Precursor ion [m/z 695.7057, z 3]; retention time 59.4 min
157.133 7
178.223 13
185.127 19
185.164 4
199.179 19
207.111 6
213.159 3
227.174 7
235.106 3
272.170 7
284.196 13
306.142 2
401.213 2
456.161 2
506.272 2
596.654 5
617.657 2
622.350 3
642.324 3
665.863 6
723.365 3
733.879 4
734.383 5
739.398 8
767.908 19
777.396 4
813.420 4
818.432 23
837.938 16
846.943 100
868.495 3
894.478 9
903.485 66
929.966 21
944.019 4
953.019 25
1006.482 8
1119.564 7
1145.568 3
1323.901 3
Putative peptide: LLSFASPLHLYAEEIEPR
ID confidence: good, 90%
Competing matches: none
PTMs: none; Elemental formula: C97H149N23O28; Theoretical neutral mass: 2084.0942 Da; Precursor error: +0.5 ppm; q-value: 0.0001; From protein: Trehalase (MSMEG_4535, A0R0W9); Location: 607-624; Protein's organism: Mycolicibacterium smegmatis
Peak labels: a2 at 199.18, b2 at 227.17, y2 at 272.17, y3 at 401.21, y12^2 at 733.88, y12^2 isotope at 734.38, y13^2 at 777.40, y16^2 at 929.97, y8 at 1006.48, y9 at 1119.56

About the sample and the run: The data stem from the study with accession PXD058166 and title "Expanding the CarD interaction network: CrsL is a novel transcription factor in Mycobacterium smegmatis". The sample originates from Mycolicibacterium smegmatis. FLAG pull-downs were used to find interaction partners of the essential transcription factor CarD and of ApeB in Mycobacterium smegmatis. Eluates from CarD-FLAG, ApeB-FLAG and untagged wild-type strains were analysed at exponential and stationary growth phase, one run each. Anti-FLAG M2 resin immunoprecipitation from lysates, elution with 3x FLAG peptide, tryptic digestion; nanoLC on Acclaim PepMap100 50 cm column coupled to Orbitrap Fusion Lumos, label-free. The sample: material: cells; genotype: ApeB-FLAG; treatment: anhydrotetracycline induction; dose: 10 ng/mL anhydrotetracycline; time: stationary phase (24 h); medium: Middlebrook 7H9 with 0.2% glycerol and 0.05% Tween 80; extract: anti-FLAG immunoprecipitation eluate. Proteins were cut into peptides with trypsin. Mass spectrometer: Orbitrap Fusion Lumos. Fragmentation method: HCD.